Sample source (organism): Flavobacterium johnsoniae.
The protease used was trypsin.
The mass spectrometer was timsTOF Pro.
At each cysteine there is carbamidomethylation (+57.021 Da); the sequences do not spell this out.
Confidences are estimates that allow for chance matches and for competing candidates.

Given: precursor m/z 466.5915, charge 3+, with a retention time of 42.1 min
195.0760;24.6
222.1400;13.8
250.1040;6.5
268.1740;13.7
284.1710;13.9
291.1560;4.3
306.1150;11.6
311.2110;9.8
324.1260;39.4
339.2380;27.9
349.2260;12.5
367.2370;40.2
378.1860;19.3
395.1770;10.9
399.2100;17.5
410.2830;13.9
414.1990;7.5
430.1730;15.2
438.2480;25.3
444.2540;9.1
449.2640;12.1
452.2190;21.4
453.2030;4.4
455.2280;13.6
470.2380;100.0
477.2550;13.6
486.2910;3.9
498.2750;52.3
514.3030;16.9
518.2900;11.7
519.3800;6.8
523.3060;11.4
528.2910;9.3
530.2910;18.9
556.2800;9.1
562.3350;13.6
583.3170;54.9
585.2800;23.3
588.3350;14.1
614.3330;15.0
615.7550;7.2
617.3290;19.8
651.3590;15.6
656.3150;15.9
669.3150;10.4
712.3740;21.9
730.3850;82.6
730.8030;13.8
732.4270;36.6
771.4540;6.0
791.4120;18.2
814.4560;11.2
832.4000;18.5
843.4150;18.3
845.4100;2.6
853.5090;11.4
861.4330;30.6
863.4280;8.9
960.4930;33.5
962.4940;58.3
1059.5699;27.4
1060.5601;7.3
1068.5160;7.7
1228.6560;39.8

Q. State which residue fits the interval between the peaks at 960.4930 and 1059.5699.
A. The spacing comes out at 99.0769. That corresponds to valine (V), residue mass 99.0684.

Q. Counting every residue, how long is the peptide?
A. Length: 13 residues.

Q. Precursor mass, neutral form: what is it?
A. First m/z − 1.00728, then × 3: 1396.753 Da.

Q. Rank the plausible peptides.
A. VAPAVVMFLGEHK - near certain

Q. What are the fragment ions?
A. y4 at 470.2380 | y6 at 730.3850 | y5 at 583.3170 | internal PAVVM at 498.2750 | internal PAVV at 367.2370 | y8 at 960.4930 | y7 at 861.4330 | y9 at 1059.5699 | y6-18 at 712.3740 | y4-18 at 452.2190 | b12-18^2 at 617.3290 | internal VMF at 378.1860 | y9^2 at 530.2910 | y7-18 at 843.4150 | y11^2 at 614.3330 | y2 at 284.1710 | internal VVMF at 477.2550 | y4-17 at 453.2030

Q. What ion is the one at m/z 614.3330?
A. The signal at m/z 614.3330 is annotated y11^2: the last 11 residues (PAVVMFLGEHK), charge 2+.

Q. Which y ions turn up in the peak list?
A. y2, y4, y5, y6, y7, y8, y9 and y11.

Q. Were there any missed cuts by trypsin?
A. There are none.

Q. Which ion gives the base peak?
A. The signal at m/z 470.2380 corresponds to y4, namely the last 4 residues (GEHK), charge 1+.